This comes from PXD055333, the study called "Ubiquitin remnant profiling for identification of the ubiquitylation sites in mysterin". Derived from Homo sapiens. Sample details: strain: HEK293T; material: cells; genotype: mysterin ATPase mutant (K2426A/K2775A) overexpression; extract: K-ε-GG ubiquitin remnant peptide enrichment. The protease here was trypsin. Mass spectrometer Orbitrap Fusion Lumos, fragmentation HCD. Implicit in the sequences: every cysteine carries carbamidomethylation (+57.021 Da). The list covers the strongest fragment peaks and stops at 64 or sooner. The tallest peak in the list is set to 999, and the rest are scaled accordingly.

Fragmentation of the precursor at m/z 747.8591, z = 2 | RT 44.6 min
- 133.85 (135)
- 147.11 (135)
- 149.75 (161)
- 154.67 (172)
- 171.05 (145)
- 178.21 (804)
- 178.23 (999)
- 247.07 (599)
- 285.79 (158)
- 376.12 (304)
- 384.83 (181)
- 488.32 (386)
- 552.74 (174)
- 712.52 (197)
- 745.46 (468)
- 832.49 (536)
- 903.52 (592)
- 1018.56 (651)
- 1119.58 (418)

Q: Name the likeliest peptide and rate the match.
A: MDETDASSAVK[+114.0429]VK (confidence 0.95)

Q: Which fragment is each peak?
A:
147.11 → y1
488.32 → y3
745.46 → y6
832.49 → y7
903.52 → y8
1018.56 → y9
1119.58 → y10
247.07 → b2
376.12 → b3

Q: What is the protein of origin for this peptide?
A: TAR DNA-binding protein 43 (TARDBP, Q13148), residues 85 to 97.

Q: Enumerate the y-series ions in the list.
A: y1, y3, y6, y7, y8, y9 and y10.

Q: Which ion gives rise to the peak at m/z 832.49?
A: Peak at m/z 832.49, assigned y7: the last 7 residues (SSAVKVK), charge 1+.

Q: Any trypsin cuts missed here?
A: No, none.